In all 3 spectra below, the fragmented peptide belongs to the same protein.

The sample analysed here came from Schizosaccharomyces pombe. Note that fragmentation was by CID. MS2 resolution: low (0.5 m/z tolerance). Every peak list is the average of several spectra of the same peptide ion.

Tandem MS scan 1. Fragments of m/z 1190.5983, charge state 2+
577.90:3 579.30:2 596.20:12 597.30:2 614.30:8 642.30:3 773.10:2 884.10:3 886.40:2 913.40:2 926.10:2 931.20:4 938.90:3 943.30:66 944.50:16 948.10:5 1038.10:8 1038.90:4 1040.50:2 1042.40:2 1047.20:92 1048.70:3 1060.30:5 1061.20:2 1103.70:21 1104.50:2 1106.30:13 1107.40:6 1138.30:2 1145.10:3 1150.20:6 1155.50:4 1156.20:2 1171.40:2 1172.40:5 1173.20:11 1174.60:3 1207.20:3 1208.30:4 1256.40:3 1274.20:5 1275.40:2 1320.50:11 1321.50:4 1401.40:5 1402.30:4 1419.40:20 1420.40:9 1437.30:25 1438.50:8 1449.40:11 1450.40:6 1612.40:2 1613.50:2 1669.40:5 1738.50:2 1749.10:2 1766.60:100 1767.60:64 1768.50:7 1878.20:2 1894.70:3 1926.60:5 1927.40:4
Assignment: SSLPTQPGYEITYPGFGMPLPK (0.99)
Annotated peaks: 1766.60: y16, 1047.20: y19++, 943.30: y9, 1767.60: y16 isotope, 1437.30: b13, 1103.70: y20++, 1419.40: b13-H2O, 1106.30: y10, 596.20: b6-H2O, 1449.40: y13, 1173.20: b11, 1320.50: y12, 1438.50: b13 isotope, 1038.10: y19-H2O++, 1450.40: y13 isotope, 1107.40: y10 isotope, 1060.30: b10, 1274.20: b12, 1926.60: b18, 1321.50: y12 isotope, 1927.40: b18 isotope, 931.20: b9, 1256.40: b12-H2O, 1894.70: y17, 642.30: y6, 1613.50: y14 isotope, 597.30: b6-H2O isotope, 1738.50: b16, 1612.40: y14, 1061.20: b10 isotope, 1042.40: b10-H2O, 1156.20: b11-NH3

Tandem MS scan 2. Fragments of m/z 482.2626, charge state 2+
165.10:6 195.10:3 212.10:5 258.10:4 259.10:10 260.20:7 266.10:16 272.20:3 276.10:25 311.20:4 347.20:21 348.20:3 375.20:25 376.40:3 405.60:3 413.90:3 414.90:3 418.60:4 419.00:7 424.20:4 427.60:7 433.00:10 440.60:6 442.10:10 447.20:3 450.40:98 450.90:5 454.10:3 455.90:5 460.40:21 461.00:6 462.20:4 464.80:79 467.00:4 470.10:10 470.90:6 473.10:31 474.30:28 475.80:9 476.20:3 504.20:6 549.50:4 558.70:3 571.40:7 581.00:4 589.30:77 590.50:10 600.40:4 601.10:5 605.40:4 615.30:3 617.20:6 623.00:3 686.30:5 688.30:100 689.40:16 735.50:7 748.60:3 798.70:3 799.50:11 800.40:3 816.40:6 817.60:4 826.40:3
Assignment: M(ox)QVELSLK (0.99)
Annotated peaks: 688.30: y6, 589.30: y5, 473.10: precursor-H2O++, 375.20: b3, 276.10: b2, 460.40: y4, 347.20: y3 or a3, 689.40: y6 isotope, 799.50: y7-NH3 or b7-H2O, 259.10: b2-NH3, 571.40: y5-H2O, 260.20: y2, 504.20: b4, 816.40: y7, 617.20: b5, 686.30: b6-H2O, 258.10: b2-H2O, 817.60: y7 isotope, 476.20: a4, 376.40: b3 isotope

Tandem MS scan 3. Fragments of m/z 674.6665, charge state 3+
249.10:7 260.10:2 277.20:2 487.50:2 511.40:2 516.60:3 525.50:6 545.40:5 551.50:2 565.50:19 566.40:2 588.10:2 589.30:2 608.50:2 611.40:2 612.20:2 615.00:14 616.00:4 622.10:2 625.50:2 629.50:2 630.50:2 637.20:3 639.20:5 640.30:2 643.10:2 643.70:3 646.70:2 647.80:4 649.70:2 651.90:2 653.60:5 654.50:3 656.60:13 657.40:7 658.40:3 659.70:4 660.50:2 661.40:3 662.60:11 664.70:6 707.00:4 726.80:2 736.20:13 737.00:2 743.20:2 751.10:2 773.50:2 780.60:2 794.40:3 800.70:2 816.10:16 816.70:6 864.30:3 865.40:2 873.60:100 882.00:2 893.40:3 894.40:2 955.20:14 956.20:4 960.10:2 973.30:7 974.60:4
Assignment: LYDC(cam)LEVRPEASEAELK (0.99)
Annotated peaks: 873.60: y15++, 565.50: y10++, 816.10: y14++, 615.00: y11++, 955.20: y16++, 736.20: y13++, 249.10: a2, 525.50: b8++, 893.40: b7, 794.40: b6, 277.20: b2

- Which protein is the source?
  Protein psi1 (psi1, Q09912).

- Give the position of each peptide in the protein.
  LYDCLEVRPEASEAELK (7-23), MQVELSLK (298-305), SSLPTQPGYEITYPGFGMPLPK (327-348).

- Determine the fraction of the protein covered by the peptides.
  The peptides cover 47 of the 379 residues, i.e. 12%.